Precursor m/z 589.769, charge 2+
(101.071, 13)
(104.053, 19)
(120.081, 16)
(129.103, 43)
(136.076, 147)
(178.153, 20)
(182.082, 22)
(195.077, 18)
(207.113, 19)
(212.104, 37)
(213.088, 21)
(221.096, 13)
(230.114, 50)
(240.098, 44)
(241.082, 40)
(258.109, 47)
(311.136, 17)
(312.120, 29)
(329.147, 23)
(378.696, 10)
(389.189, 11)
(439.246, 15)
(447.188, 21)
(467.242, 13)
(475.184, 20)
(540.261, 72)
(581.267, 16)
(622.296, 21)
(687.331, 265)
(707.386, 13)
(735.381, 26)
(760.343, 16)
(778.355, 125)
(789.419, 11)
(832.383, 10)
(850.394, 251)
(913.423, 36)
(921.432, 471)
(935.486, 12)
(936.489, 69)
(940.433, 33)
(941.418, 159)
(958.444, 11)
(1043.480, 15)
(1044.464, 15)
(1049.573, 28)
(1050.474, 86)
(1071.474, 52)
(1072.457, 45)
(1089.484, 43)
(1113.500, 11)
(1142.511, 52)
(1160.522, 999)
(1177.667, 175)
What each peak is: {"221.096": "y2", "540.261": "y4", "687.331": "y5", "850.394": "y6", "921.432": "y7", "1050.474": "y8", "258.109": "b2", "329.147": "b3", "958.444": "b7", "1089.484": "b8", "240.098": "b2-H2O", "241.082": "b2-NH3", "311.136": "b3-H2O", "312.120": "b3-NH3", "475.184": "b4-NH3", "778.355": "b6-NH3", "389.189": "b6-H2O++", "940.433": "b7-H2O", "941.418": "b7-NH3", "1071.474": "b8-H2O", "1072.457": "b8-NH3", "101.071": "a1", "230.114": "a2", "467.242": "int(YFR)", "104.053": "imm(M)", "120.081": "imm(F)", "136.076": "imm(Y)"}
Ranked matches:
  QEAYFRYMA - 99%
Elemental formula: C54H75N13O15S | Backbone bonds with an ion: 7 of 8 | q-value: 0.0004 | Organism: Homo sapiens | Measured neutral mass: 1177.523 Da | Order not shown by the fragments: R6-Y7

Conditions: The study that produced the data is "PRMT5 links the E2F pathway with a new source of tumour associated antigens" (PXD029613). The sample derives from Homo sapiens. Recorded for this sample: strain: HCT116; material: colon cancer cells. Digestion: none; peptides measured without protease treatment. Mass spectrometer used: Orbitrap Fusion Lumos.